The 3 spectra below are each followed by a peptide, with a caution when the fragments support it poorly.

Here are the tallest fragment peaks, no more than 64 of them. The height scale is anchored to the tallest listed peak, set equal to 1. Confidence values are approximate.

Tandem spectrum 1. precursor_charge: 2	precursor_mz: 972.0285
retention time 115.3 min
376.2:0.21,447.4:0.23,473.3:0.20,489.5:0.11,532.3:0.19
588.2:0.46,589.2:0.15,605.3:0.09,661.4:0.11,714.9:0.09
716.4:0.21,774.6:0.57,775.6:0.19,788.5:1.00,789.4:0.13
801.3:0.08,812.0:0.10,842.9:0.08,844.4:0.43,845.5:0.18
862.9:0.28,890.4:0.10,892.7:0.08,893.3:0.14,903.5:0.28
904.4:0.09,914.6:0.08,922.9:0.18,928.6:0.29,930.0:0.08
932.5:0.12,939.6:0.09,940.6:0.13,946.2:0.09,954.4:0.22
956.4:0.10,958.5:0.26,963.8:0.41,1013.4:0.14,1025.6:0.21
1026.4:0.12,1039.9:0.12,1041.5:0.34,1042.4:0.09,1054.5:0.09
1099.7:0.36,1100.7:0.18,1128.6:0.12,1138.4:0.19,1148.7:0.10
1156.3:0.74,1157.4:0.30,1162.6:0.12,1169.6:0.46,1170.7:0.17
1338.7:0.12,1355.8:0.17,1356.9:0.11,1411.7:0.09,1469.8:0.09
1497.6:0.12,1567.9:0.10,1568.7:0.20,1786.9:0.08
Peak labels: 376.2 is y1; 532.3 is y3; 661.4 is y4; 774.6 is y5; 1099.7 is y8; 1355.8 is y10; 473.3 is b2; 588.2 is b3; 716.4 is b4; 844.4 is b5; 1054.5 is b7; 1169.6 is b8; 1411.7 is b10; 1338.7 is y10-NH3; 1567.9 is b12 or y12-H2O; 589.2 is b3 iso1; 775.6 is y5 iso1; 845.5 is b5 iso1; 1100.7 is y8 iso1; 1170.7 is b8 iso1; 1356.9 is y10 iso1
Proposed sequence: [TMT6plex]-QDDQQPLDLEGVK[TMT6plex] (near certain, 99%)
Modifications: a TMT 6/10/11-plex tag on the N-terminus and a TMT 6/10/11-plex tag on K13
Theoretical neutral mass: 1942.0413 Da
Cleavages seen: 9 of 12
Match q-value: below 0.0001
Precursor neutral mass: 1942.042 Da
Residues the ladder does not order: Q1-D2, P6-L7, G11-V12

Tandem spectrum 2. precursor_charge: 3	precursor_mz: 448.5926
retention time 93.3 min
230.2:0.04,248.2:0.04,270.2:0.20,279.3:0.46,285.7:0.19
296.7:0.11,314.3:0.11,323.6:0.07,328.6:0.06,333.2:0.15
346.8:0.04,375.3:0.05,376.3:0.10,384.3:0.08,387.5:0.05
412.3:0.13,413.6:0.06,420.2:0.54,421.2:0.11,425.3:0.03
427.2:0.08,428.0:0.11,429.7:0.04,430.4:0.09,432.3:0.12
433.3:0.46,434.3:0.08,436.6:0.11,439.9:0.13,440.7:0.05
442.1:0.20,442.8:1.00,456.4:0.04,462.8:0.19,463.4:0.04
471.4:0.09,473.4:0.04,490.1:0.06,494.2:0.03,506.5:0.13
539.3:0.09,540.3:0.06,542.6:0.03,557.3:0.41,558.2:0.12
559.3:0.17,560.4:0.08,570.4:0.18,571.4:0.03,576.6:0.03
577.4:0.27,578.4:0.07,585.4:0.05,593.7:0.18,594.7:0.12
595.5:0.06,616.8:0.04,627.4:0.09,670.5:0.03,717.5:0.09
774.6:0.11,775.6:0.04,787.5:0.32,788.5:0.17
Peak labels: 333.2 is y3; 420.2 is y4; 557.3 is y5; 279.3 is y5(2+); 670.5 is y6; 384.3 is y7(2+); 428.0 is y8(2+); 577.4 is b3; 787.5 is b5; 462.8 is b6(2+); 506.5 is b7(2+); 585.4 is b9(2+); 559.3 is b3-H2O; 442.8 is parent-H2O(3+); 421.2 is y4 iso1; 558.2 is y5 iso1; 560.4 is b3-H2O iso1; 578.4 is b3 iso1; 788.5 is b5 iso1
Proposed sequence: [TMT6plex]-LFSPLHSGTR (near certain, 99%)
Modifications: a TMT 6/10/11-plex tag on the N-terminus
Theoretical neutral mass: 1342.7560 Da
Cleavages seen: 7 of 9
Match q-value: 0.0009
Precursor neutral mass: 1342.756 Da
Residues the ladder does not order: L1-F2, G8-T9

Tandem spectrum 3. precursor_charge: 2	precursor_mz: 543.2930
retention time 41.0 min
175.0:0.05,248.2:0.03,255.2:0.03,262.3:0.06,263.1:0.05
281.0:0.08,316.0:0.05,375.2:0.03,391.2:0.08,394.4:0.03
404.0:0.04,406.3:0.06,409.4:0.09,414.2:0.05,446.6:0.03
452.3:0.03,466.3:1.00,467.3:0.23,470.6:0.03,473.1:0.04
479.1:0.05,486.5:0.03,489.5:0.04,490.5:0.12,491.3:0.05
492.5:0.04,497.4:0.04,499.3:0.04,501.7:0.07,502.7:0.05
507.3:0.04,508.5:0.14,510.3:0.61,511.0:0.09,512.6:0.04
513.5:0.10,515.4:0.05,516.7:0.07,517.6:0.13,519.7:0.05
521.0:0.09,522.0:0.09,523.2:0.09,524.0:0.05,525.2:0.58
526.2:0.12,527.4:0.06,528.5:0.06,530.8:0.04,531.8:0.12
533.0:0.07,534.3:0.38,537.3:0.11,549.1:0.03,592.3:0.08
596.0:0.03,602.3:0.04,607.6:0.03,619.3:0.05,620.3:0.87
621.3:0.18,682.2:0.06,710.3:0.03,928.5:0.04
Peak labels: 175.0 is y1; 466.3 is y4; 491.3 is b3; 620.3 is b4; 255.2 is y2-NH3; 473.1 is b3-H2O; 602.3 is b4-H2O; 592.3 is a4; 534.3 is parent-H2O(2+); 467.3 is y4 iso1; 621.3 is b4 iso1
Proposed sequence: [TMT6plex]-SSSEPPPR (likely, 75%); alternatively none of these (long shot, 25%)
Precursor neutral mass: 1084.571 Da

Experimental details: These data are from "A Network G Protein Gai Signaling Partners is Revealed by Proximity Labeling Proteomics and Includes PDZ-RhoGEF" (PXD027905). The biological source of the sample is Homo sapiens. The study used BioID2 proximity labeling in intact cells to find proteins that selectively interact with the GTP-bound (active) form of Gαi1. Biotinylated proteins from cells expressing BioID2-tagged Gαi1 constructs, including a constitutively active mutant, were compared by TMT 10-plex quantitative proteomics. All conditions are multiplexed in one pooled, fractionated sample. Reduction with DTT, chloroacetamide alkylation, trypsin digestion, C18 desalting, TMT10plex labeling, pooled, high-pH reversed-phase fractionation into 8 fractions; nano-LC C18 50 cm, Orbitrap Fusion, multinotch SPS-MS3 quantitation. Enzyme used for proteolysis: trypsin. Data were collected with CID fragmentation on Orbitrap Fusion. Expect fragment mass errors of up to 0.5 m/z.